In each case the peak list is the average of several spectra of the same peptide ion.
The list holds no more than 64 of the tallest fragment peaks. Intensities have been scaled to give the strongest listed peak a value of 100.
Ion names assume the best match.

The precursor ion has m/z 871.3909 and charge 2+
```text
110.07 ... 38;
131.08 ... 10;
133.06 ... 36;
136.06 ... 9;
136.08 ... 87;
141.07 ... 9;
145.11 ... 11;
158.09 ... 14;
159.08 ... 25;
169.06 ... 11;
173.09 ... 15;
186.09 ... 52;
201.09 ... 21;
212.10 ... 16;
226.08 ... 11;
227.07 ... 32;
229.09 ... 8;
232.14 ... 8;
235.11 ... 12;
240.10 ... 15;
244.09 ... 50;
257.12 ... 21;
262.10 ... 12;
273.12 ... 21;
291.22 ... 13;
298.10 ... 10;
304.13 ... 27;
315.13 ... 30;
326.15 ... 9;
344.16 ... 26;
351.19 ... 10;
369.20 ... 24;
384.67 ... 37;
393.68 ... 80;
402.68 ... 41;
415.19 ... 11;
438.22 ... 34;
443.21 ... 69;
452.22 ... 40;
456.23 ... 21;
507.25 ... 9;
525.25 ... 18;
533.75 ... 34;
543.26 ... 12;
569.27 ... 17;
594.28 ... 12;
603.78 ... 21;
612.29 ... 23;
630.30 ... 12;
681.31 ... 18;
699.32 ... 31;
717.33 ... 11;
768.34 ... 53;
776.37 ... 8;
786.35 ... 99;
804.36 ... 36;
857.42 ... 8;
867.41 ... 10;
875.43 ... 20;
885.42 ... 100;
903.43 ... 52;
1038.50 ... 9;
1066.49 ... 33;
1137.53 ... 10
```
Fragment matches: y1 at 133.06, y2 at 262.10, b1 at 232.14, b2 at 369.20, b3 at 456.23, b4 at 543.26, b5 at 630.30, b6 at 717.33, b7 at 804.36, b8 at 903.43, b8++ at 452.22, b9 at 1066.49, b9++ at 533.75, b10 at 1137.53, b10++ at 569.27, y2-H2O at 244.09, y3-H2O at 315.13, b2-H2O at 351.19, b3-H2O at 438.22, b4-H2O at 525.25, b5-H2O at 612.29, b6-H2O at 699.32, b7-H2O at 786.35, b8-H2O at 885.42, b8-H2O++ at 443.21, b11-H2O++ at 603.78, a7 at 776.37, a8 at 875.43, a9 at 1038.50, AS-CO internal at 131.08, AS-H2O internal at 141.07, AN-CO internal at 158.09, AS internal at 159.08, AE-CO internal at 173.09, AN internal at 186.09, AE internal at 201.09, YA internal at 235.11, ANA internal at 257.12, SAN internal at 273.12, ASAN internal at 344.16, imm(H) at 110.07, imm(Y) at 136.08, whole tag at 145.11
Top hit: (itraq4)-SHSSSSSVYASANAEN, 99%
Matched intensity: 74%
Bonds covered: 12 of 15
Residues the ladder does not order: S11-A14

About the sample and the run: The sample derives from Plasmodium falciparum. Which fragmentation method? HCD.